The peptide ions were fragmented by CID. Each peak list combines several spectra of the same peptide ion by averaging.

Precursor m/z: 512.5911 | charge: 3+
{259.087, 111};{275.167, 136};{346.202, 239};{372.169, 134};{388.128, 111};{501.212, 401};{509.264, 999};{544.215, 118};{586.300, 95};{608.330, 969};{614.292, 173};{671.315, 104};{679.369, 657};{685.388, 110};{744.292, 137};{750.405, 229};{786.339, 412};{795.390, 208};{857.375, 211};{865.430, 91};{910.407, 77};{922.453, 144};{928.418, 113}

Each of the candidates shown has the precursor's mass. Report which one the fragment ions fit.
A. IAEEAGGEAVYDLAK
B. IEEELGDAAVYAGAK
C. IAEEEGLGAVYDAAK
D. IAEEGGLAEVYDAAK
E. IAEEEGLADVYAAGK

Choice B (IEEELGDAAVYAGAK). Counting the matched b and y ions gives 0 for A, 15 for B, 0 for C, 1 for D and 5 for E.

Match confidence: secure
Explained peaks:
mz,ion
259.087,int EE
275.167,y3
346.202,y4
372.169,b3
388.128,int EEE
501.212,b4
509.264,y5
586.300,a5
608.330,y6
614.292,b5
671.315,b6
679.369,y7
750.405,y8
786.339,b7
857.375,b8
865.430,y9
910.407,b9-H2O
922.453,y10
928.418,b9